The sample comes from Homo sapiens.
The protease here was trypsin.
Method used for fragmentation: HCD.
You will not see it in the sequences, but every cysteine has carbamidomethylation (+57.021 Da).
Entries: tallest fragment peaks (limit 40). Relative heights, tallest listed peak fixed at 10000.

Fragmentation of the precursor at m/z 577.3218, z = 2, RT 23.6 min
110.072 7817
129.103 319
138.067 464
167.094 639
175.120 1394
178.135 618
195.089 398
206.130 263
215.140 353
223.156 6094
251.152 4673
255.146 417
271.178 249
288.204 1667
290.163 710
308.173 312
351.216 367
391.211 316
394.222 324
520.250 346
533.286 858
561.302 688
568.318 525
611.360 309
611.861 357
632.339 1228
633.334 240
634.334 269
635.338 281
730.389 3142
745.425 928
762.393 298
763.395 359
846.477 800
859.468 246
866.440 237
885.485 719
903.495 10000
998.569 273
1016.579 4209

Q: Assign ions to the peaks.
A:
- y1 +R, 175.120
- y2 +I, 288.204
- y5 +GSQ[Deamidated], 561.302
- y6 +A, 632.339
- y7 +L, 745.425
- y8 +T, 846.477
- y9 +G, 903.495
- y10 +L, 1016.579
- b2 +HL, 251.152
- b3 +G, 308.173
- b9, 866.440
- y2-NH3, 271.178
- y9-H2O, 885.485
- y10-H2O, 998.569
- b3-H2O, 290.163
- b4-H2O, 391.211
- a2, 223.156
- parent-H2O^2+, 568.318
- internal TL, 215.140
- Imm-H, 110.072

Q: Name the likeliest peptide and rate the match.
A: HLGTLAGSQ[Deamidated]IR
Confidence: confident